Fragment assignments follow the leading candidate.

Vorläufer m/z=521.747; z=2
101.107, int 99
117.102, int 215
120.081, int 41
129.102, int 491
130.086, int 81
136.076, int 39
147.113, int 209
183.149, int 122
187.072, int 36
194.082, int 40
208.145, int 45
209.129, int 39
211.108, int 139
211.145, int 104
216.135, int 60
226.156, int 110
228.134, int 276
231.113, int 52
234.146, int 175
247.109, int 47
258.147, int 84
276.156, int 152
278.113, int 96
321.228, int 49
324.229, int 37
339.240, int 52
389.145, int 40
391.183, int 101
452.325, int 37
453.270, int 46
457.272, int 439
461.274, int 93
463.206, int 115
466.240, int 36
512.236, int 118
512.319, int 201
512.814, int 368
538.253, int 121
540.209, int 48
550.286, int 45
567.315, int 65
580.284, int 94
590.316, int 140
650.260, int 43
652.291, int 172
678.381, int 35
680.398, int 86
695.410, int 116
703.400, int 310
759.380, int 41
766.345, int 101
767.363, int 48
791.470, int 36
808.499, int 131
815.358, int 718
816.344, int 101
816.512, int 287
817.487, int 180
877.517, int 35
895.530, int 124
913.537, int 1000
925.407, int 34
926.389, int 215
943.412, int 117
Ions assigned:
| m/z | ion |
|---|---|
| 147.113 | y1+ |
| 276.156 | y2+ |
| 391.183 | y3+ |
| 538.253 | y4+ |
| 652.291 | y5+ |
| 815.358 | y6+ |
| 943.412 | y7+ |
| 228.134 | b2+ |
| 129.102 | y1-H2O+ |
| 130.086 | y1-NH3+ |
| 258.147 | y2-H2O+ |
| 925.407 | y7-H2O+ |
| 926.389 | y7-NH3+ |
| 463.206 | y7-H2O++ |
| 211.108 | b2-NH3+ |
| 540.209 | internal YNFD |
| 101.107 | immonium K |
| 120.081 | immonium F |
| 136.076 | immonium Y |
Proposed sequence: VQYNFDEK
Estimated probability: 99%
Monoisotopic mass: 1041.4767 Da; Share of listed intensity explained: 36%; Backbone bonds with an ion: 7 of 7; Species: Cellulophaga lytica; Neutral mass: 1041.479 Da; Order not shown by the fragments: none
Looks chimeric with: KPLLENLSK/2 at m/z 521.32, with b2+ 226.156, y2+ 234.146, b3+ 339.240, b4+ 452.325, y4+ 461.274, y5+ 590.316, b6+ 695.410, y6+ 703.400, b7+ 808.499, b8+ 895.530, y8+ 913.537

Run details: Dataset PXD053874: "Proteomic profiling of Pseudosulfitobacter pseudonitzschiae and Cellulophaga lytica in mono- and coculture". The study covers Cellulophaga lytica and Pseudosulfitobacter pseudonitzschiae. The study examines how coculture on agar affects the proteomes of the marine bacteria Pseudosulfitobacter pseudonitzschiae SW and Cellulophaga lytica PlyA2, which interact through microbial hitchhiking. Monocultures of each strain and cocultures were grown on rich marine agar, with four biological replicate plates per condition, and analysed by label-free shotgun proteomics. Experimental condition: material: cells from agar colonies; medium: RMAR agar (1.2% agar). Protease: trypsin. The instrument was Orbitrap Exploris 480, and the fragmentation method was HCD.